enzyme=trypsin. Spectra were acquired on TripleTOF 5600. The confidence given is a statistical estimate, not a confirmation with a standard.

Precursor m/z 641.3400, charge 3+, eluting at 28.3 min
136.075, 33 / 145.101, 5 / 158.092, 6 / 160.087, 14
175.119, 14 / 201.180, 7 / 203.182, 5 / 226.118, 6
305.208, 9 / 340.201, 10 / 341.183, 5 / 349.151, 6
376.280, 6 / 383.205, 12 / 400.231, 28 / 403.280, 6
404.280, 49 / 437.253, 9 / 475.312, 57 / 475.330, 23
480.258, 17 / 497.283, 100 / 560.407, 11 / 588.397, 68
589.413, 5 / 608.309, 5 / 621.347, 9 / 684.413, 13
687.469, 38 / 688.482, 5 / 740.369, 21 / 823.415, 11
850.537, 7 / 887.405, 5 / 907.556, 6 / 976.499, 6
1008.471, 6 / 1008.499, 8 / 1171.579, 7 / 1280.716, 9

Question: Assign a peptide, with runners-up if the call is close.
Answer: [+304.2054]-VALVYGQM[+15.9949]NEPPGAR
Confidence: 0.99
Next best: none close

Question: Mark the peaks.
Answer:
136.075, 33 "immonium Y" / 145.101, 5 "unassigned" / 158.092, 6 "y1-NH3" / 160.087, 14 "unassigned"
175.119, 14 "y1" / 201.180, 7 "unassigned" / 203.182, 5 "unassigned" / 226.118, 6 "int. PGA"
305.208, 9 "unassigned" / 340.201, 10 "unassigned" / 341.183, 5 "unassigned" / 349.151, 6 "int. YGQ"
376.280, 6 "unassigned" / 383.205, 12 "y4-NH3" / 400.231, 28 "y4" / 403.280, 6 "unassigned"
404.280, 49 "b1" / 437.253, 9 "unassigned" / 475.312, 57 "unassigned" / 475.330, 23 "unassigned"
480.258, 17 "y5-NH3" / 497.283, 100 "y5" / 560.407, 11 "a3" / 588.397, 68 "b3"
589.413, 5 "unassigned" / 608.309, 5 "unassigned" / 621.347, 9 "unassigned" / 684.413, 13 "unassigned"
687.469, 38 "b4" / 688.482, 5 "unassigned" / 740.369, 21 "y7" / 823.415, 11 "unassigned"
850.537, 7 "b5" / 887.405, 5 "y8" / 907.556, 6 "b6" / 976.499, 6 "unassigned"
1008.471, 6 "unassigned" / 1008.499, 8 "unassigned" / 1171.579, 7 "unassigned" / 1280.716, 9 "unassigned"

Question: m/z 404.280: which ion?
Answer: Ion: b1. m/z: 404.280. Corresponds to the first residue (V), charge 1+.